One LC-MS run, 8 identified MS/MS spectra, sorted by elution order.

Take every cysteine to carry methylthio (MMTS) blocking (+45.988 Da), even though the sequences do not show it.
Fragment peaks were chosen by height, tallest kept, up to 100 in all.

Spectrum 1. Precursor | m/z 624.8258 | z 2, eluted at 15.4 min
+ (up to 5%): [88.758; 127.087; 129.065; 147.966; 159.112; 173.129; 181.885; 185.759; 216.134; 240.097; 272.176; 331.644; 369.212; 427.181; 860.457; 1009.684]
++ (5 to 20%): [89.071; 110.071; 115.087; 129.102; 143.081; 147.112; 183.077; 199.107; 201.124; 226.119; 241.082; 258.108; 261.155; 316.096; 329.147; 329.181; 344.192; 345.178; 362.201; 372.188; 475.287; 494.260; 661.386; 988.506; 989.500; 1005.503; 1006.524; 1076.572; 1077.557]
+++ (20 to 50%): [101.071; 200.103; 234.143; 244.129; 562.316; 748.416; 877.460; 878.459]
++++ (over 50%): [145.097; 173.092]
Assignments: 147.112 y1 +K | 234.143 y2 +S | 362.201 y3 +Q | 475.287 y4 +I | 562.316 y5 +S | 661.386 y6 +V | 748.416 y7 +S | 877.460 y8 +E | 1005.503 y9 +Q | 1076.572 y10 +A | 173.092 b2 +TA | 244.129 b3 +A | 372.188 b4 +Q | 129.102 y1-H2O | 344.192 y3-H2O | 345.178 y3-NH3 | 988.506 y9-NH3 | 494.260 y9-H2O^2 | 226.119 b3-H2O | 145.097 a2 | 216.134 a3 | 115.087 internal-AA-CO | 143.081 internal-AA | 173.129 internal-SI-CO | 200.103 internal-AQ | 201.124 internal-SI | 240.097 internal-QE-H2O | 258.108 internal-QE | 329.147 internal-AQE | 329.181 internal-SIQ | 101.071 Q immonium | 878.459 y8 13C
Interpretation: TAAQESVSIQSK
How sure: 0.99
Elemental formula: C51H89N15O21
Theoretical neutral mass: 1247.6357 Da
Matched intensity: 80%
Source protein: PDZ and LIM domain protein Zasp-like (LOC103515161, A0A3Q0J5H7)
Protein positions: 627-638
Species: Diaphorina citri

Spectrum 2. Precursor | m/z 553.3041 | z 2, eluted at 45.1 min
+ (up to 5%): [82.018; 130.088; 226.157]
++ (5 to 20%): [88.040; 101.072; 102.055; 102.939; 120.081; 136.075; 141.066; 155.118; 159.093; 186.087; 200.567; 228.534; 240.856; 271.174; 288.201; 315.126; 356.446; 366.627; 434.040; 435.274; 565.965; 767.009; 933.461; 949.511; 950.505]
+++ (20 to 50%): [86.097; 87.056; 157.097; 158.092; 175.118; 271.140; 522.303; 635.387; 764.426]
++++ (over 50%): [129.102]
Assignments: 175.118 y1 +R | 288.201 y2 +I | 435.274 y3 +F | 522.303 y4 +S | 635.387 y5 +L | 764.426 y6 +E | 949.511 y8 +NA | 157.097 b2 +GV | 271.140 b3 +N | 158.092 y1-NH3 | 271.174 y2-NH3 | 129.102 a2 | 186.087 internal-NA | 86.097 L/I immonium | 87.056 N immonium | 102.055 E immonium | 120.081 F immonium
Interpretation: GVNAELSFIR
How sure: 0.99
Elemental formula: C49H80N14O15
Theoretical neutral mass: 1104.5928 Da
Matched intensity: 73%
Source protein: LOW QUALITY PROTEIN: apolipophorins-like (LOC103505251, A0A3Q0IJI9)
Species: Diaphorina citri

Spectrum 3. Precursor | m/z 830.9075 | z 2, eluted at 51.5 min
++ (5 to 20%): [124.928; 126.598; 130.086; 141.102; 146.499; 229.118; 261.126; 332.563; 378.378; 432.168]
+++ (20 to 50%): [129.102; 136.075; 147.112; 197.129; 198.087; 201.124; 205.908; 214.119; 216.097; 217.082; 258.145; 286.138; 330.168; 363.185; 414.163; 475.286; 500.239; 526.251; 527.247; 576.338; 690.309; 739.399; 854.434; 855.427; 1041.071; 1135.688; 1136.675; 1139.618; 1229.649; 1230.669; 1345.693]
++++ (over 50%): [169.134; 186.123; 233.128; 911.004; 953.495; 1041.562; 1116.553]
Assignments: 147.112 y1 +K | 475.286 y4 +NIT | 576.338 y5 +T | 739.399 y6 +Y | 854.434 y7 +D | 953.495 y8 +V | 1116.553 y9 +Y | 1229.649 y10 +L | 216.097 b3 +GSA | 432.168 b5 +TD | 129.102 y1-H2O | 130.086 y1-NH3 | 198.087 b3-H2O | 414.163 b5-H2O | 527.247 b6-H2O | 690.309 b7-H2O | 330.168 internal-TDL | 136.075 Y immonium
Interpretation: GSATDLYVDYTNITK
How sure: 0.99
Elemental formula: C73H113N17O27
Theoretical neutral mass: 1659.7992 Da
Matched intensity: 38%
Source protein: pyruvate kinase (LOC103517402, A0A3Q0J9Y8)
Protein positions: 195-209
Species: Diaphorina citri

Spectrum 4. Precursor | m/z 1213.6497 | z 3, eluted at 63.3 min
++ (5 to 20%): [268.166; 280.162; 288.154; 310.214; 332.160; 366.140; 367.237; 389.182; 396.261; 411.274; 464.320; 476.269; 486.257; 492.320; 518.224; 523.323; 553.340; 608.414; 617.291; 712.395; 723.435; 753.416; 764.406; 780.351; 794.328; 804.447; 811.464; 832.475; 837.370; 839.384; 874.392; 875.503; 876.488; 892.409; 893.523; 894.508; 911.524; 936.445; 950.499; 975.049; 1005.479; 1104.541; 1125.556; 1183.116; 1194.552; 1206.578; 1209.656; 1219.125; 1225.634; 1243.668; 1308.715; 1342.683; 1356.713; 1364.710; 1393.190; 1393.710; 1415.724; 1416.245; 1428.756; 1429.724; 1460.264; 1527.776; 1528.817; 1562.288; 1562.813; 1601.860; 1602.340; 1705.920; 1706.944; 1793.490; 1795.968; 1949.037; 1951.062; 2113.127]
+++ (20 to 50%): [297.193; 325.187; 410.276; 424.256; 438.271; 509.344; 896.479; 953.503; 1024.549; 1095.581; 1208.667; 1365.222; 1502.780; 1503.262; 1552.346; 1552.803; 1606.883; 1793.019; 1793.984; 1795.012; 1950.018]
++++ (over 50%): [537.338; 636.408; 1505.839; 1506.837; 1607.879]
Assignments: 476.269 y4 | 712.395 y6 +HV | 896.479 y8 +PS | 953.503 y9 +G | 1024.549 y10 +A | 1095.581 y11 +A | 1208.667 y12 +I | 1505.839 y15 +PTV | 753.416 y15^2 | 1606.883 y16 +T | 1705.920 y17 +V | 1949.037 y20 +GVS | 975.049 y20^2 | 1364.710 y27^2 | 325.187 b4 | 438.271 b5 +I | 537.338 b6 +V | 636.408 b7 +V | 723.435 b8 +S | 911.524 b10 +ST | 1428.756 b15 | 1527.776 b16 +V | 893.523 b10-H2O | 297.193 a4 | 410.276 a5 | 509.344 a6 | 608.414 a7 | 268.166 internal-GPI | 288.154 internal-SVT | 310.214 internal-PIV | 332.160 internal-PAY | 389.182 internal-PAYG | 518.224 internal-PAYGE | 617.291 internal-PAYGEV | 1506.837 y15 13C | 1607.879 y16 13C
Interpretation: LGGPIVVSSTPAYGEVYGVSVTPTVIAAGPSHVTVEK
How sure: 0.99
Elemental formula: C165H264N40O52
Theoretical neutral mass: 3637.9243 Da
Matched intensity: 51%
Source protein: Skin secretory protein xP2-like (LOC108252384, A0A1S4EBM6)
Protein positions: 106-142
Species: Diaphorina citri

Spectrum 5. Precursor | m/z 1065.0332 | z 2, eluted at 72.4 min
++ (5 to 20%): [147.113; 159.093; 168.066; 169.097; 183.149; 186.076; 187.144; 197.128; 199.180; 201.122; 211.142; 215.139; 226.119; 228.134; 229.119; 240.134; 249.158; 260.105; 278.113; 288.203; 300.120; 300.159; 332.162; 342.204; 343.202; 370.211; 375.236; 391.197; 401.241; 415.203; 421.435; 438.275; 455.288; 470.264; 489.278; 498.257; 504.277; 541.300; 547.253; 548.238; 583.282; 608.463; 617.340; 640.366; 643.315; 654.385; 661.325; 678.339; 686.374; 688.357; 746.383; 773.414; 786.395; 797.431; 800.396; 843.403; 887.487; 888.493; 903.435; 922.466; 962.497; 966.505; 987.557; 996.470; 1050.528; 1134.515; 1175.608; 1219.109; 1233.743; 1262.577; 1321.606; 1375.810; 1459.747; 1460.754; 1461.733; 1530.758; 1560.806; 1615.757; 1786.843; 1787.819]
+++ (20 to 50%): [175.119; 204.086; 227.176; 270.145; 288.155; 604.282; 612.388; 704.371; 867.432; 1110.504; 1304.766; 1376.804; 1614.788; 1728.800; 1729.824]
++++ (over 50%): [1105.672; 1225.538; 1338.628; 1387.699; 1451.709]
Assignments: 175.119 y1 +R | 288.203 y2 +L | 375.236 y3 +S | 489.278 y4 +N | 617.340 y5 +Q | 704.371 y6 +S | 867.432 y7 +Y | 996.470 y8 +E | 1110.504 y9 +N | 1225.538 y10 +D | 1338.628 y11 +L | 1451.709 y12 +L | 1614.788 y13 +Y | 1728.800 y14 +N | 288.155 b3 +SSI | 401.241 b4 +I | 678.339 b6 +NY | 547.253 y9-NH3^2 | 604.282 y10-H2O^2 | 1321.606 y11-NH3 | 270.145 b3-H2O | 498.257 b5-NH3 | 661.325 b6-NH3 | 773.414 b7-H2O | 887.487 b8-NH3 | 199.180 internal-II-CO | 201.122 internal-SI | 227.176 internal-II | 228.134 internal-IN | 229.119 internal-LD | 278.113 internal-NY | 342.204 internal-LLD | 391.197 internal-INY
Interpretation: SSIINYLLDNEYSQNSLR
How sure: 0.99
Elemental formula: C92H145N25O33
Theoretical neutral mass: 2128.0437 Da
Matched intensity: 48%
Source protein: Sarcalumenin (LOC103507509, A0A1S3CY59)
Protein positions: 419-436
Species: Diaphorina citri

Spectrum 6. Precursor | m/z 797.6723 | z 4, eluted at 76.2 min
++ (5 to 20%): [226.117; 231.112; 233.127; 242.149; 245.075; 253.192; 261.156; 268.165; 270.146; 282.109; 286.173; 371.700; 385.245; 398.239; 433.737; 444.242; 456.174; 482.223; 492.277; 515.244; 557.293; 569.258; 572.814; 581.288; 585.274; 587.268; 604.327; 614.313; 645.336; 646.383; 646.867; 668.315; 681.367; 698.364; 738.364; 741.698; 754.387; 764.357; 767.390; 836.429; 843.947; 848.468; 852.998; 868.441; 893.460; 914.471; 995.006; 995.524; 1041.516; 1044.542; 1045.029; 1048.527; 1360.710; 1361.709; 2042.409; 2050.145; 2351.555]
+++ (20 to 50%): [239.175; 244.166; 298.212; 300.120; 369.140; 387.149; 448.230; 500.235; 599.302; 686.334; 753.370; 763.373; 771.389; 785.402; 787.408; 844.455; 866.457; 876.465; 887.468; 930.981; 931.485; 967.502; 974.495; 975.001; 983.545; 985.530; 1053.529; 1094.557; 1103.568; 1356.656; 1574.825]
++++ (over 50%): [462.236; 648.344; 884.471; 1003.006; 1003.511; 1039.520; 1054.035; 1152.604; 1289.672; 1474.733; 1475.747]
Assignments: 448.230 y3 +SWR | 648.344 y5 +SI | 763.373 y6 +D | 876.465 y7 +L | 1039.520 y8 +Y | 1152.604 y9 +L | 1289.672 y10 +H | 645.336 y10^2 | 1360.710 y11 +A | 1474.733 y12 +N | 787.408 y13^2 +V | 843.947 y14^2 +L | 887.468 y15^2 +S | 930.981 y16^2 +S | 974.495 y17^2 +S | 1003.006 y18^2 +G | 1053.529 y19^2 +T | 298.212 b3 +VVV | 385.245 b4 +S | 771.389 b8 | 884.471 b9 +I | 983.545 b10 +V | 1044.542 y19-H2O^2 | 1045.029 y19-NH3^2 | 1094.557 y20-NH3^2 | 753.370 b8-H2O | 866.457 b9-H2O | 1361.709 b27-H2O^2 | 282.109 internal-SPD-H2O | 300.120 internal-SPD | 387.149 internal-SPDS | 398.239 internal-LVNA | 500.235 internal-PDSSI | 599.302 internal-PDSSIV | 844.455 y14^2 13C | 931.485 y16^2 13C | 975.001 y17^2 13C | 1003.511 y18^2 13C | 1054.035 y19^2 13C | 1475.747 y12 13C
Interpretation: VVVSPDSSIVVTGSSSLVNAHLYLDSISWR
How sure: 0.99
Elemental formula: C142H227N37O46
Theoretical neutral mass: 3186.6561 Da
Matched intensity: 59%
Source protein: Uncharacterized protein LOC113469268 (LOC113469268, A0A3Q0J7F0)
Protein positions: 435-464
Species: Diaphorina citri

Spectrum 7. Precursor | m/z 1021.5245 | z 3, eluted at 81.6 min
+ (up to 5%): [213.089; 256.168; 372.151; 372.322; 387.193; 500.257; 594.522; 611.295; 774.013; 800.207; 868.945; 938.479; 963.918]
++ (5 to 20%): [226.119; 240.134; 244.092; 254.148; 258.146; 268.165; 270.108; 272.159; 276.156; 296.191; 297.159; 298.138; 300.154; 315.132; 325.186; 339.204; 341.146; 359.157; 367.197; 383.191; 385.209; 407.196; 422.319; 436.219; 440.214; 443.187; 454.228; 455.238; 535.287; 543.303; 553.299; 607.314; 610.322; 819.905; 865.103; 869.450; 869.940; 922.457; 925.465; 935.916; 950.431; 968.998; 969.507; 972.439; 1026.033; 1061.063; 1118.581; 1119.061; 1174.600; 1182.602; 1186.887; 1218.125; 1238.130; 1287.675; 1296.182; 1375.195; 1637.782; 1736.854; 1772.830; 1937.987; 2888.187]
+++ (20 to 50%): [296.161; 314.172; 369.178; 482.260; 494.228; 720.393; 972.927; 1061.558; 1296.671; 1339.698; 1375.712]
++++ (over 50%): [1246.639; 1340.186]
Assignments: 276.156 y2 +EK | 407.196 y3 +M | 494.228 y4 +S | 607.314 y5 +L | 720.393 y6 +L | 922.457 y8 +SD | 1637.782 y14 | 1736.854 y15 +V | 868.945 y15^2 | 968.998 y17^2 +SL | 1061.063 y19^2 +AI | 1118.581 y20^2 +D | 1182.602 y21^2 +Q | 1218.125 y22^2 +A | 1246.639 y23^2 +G | 1296.182 y24^2 +V | 1339.698 y25^2 +S | 1375.195 y26^2 +A | 314.172 b3 +EAL | 385.209 b4 +A | 258.146 y2-H2O | 1238.130 y23-NH3^2 | 1287.675 y24-NH3^2 | 296.161 b3-H2O | 367.197 b4-H2O | 454.228 b5-H2O | 553.299 b6-H2O | 610.322 b7-H2O | 244.092 internal-QD | 254.148 internal-LAS-H2O | 256.168 internal-ALA | 272.159 internal-LAS | 300.154 internal-DAI | 315.132 internal-AQD | 372.151 internal-GAQD | 869.450 y15^2 13C | 969.507 y17^2 13C | 1061.558 y19^2 13C
Interpretation: EALASVGAQDAISLVSTREEISDLLSMEK
How sure: 0.99
Elemental formula: C129H220N34O49S
Theoretical neutral mass: 3061.5489 Da
Matched intensity: 52%
Source protein: Probable delta-1-pyrroline-5-carboxylate synthase (LOC103519743, A0A1S3DJA4)
Protein positions: 74-102
Species: Diaphorina citri

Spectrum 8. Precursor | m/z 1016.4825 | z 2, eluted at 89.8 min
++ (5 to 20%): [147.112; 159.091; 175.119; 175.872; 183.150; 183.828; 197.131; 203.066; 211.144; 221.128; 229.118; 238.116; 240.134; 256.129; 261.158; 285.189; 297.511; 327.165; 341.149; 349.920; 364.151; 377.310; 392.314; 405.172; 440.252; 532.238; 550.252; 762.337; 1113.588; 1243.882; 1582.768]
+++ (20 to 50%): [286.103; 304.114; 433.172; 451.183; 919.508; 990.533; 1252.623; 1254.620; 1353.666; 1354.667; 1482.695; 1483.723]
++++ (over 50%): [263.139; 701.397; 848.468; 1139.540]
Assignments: 175.119 y1 +R | 701.397 y7 | 848.468 y8 +F | 919.508 y9 +A | 990.533 y10 +A | 1139.540 y11 +C | 1252.623 y12 +I | 1353.666 y13 +T | 1482.695 y14 +E | 203.066 b2 +SD | 304.114 b3 +T | 451.183 b4 +F | 550.252 b5 +V | 286.103 b3-H2O | 433.172 b4-H2O | 532.238 b5-H2O | 762.337 b7-H2O | 229.118 internal-VE | 256.129 internal-PSA | 327.165 internal-PSAA | 364.151 internal-DTF | 440.252 internal-PSAAL | 1354.667 y13 13C
Interpretation: SDTFVETICAAFPSAALSR
How sure: 0.99
Elemental formula: C88H138N22O29S2
Theoretical neutral mass: 2030.9441 Da
Matched intensity: 66%
Source protein: MICOS complex subunit MIC60 (LOC103516929, A0A3Q0J999)
Protein positions: 257-275
Species: Diaphorina citri

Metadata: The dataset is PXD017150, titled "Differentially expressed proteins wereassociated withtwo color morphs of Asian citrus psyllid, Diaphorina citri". The sample was obtained from Diaphorina citri. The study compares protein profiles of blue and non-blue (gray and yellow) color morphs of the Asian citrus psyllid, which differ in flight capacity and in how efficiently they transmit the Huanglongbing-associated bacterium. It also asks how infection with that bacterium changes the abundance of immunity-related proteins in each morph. Proteins were subjected to digestion with trypsin. Analysis was carried out on Q Exactive.